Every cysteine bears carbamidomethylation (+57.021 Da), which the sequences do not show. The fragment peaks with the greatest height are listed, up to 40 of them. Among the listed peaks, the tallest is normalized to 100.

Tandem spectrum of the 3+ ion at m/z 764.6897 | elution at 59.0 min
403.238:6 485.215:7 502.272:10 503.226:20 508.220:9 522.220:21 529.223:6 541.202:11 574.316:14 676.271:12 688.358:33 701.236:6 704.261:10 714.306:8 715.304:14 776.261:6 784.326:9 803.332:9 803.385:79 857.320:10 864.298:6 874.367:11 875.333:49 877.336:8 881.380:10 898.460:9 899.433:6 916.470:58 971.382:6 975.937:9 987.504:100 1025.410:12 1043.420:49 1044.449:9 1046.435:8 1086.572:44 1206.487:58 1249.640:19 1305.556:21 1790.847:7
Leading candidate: VAATCPDCPAYVALDNAEVQK
Estimated probability: 99%
Mods: only the fixed ones
Formula: C97H154N26O34S2
Precursor mass error: -3.9 ppm
Bonds covered: 10 of 20
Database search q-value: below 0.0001
Order taken from the database: V1-C5, P6-D7, P9-A10, A17-K21
Matched peaks: b5-H2O at 485.22 | b5 at 503.23 | internal PDCPA at 541.20 | y5 at 574.32 | y6 at 688.36 | b7 at 715.30 | y7 at 803.39 | b8-H2O at 857.32 | b8 at 875.33 | y8-H2O at 898.46 | y8 at 916.47 | y9 at 987.50 | b10-H2O at 1025.41 | b10 at 1043.42 | y10 at 1086.57 | b11 at 1206.49 | y11 at 1249.64 | b12 at 1305.56

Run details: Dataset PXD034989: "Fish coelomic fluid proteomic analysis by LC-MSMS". Enzyme used for proteolysis: trypsin. The instrument used was timsTOF Pro.